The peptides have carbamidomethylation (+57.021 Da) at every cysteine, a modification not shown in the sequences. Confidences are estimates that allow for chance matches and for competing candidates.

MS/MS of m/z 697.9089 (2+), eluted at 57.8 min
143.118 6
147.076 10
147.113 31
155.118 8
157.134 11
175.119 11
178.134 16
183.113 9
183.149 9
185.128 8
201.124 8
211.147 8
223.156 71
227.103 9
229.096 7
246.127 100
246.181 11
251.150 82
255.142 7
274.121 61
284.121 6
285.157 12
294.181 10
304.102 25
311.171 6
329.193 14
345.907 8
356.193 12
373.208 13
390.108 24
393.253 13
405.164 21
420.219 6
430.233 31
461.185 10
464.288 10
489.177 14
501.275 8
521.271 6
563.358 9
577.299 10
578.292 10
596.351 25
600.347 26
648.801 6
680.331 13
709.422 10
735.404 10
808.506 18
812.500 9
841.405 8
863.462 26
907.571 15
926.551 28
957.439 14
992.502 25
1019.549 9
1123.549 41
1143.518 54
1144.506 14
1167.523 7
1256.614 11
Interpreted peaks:
175.12: y1
329.19: y3
501.28: y5
600.35: y6
812.50: y8
926.55: y9
185.13: b2
356.19: b4
157.13: a2
Interpretation: LANGINIVVATPGR (confidence 90%)
Modified residues: none | Calculated mass: 1393.8041 Da | Mass error: -0.6 ppm | Explained intensity: 11% | Cleavages seen: 8 of 13 | Precursor neutral mass: 1393.803 Da
Probably co-isolated: CLMEGAGDVAFVK, charge 2, m/z 698.83; its peaks: y1 147.11, y2 246.18, b2 274.12, b3 405.16, y4 464.29, y5 563.36, y7 735.40, y9 863.46, y10 992.50, y11 1123.55

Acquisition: Source organism: Bos taurus. Sample details: material: anterior pituitary; treatment: high plane of nutrition; time: 21 weeks of age. Peptides were generated by digestion with trypsin. These are HCD spectra acquired on Q Exactive HF.